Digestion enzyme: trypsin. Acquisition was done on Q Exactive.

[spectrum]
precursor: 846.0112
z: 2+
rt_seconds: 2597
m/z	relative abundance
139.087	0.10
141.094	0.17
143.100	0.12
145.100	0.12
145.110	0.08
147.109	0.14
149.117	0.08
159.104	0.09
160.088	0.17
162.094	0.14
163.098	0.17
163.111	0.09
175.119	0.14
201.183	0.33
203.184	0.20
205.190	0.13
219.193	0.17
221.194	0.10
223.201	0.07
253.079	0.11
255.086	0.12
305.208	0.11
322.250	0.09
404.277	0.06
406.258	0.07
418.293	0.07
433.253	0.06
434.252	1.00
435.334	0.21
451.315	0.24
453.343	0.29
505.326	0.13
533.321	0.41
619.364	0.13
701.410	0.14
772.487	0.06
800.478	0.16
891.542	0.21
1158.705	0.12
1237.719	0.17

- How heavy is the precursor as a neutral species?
  (m/z − 1.00728) × 2 = 1690.008 Da.

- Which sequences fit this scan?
  [iTRAQ8plex]-EVPAVPETLK[iTRAQ8plex] (confidence 99%)

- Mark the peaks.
  a1 406.258, b1 434.252, y1 451.315, a2 505.326, b2 533.321, b4 701.410, a5 772.487, b5 800.478, y5 891.542, y8 1158.705

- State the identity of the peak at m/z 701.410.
  m/z 701.410 corresponds to b4, i.e. the first 4 residues (EVPA), charge 1+.

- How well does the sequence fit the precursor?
  That is an error of -2.8 ppm, since the calculated m/z is 846.0136.

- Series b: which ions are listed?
  b1, b2, b4 and b5.

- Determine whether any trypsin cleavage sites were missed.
  Missed sites: 0.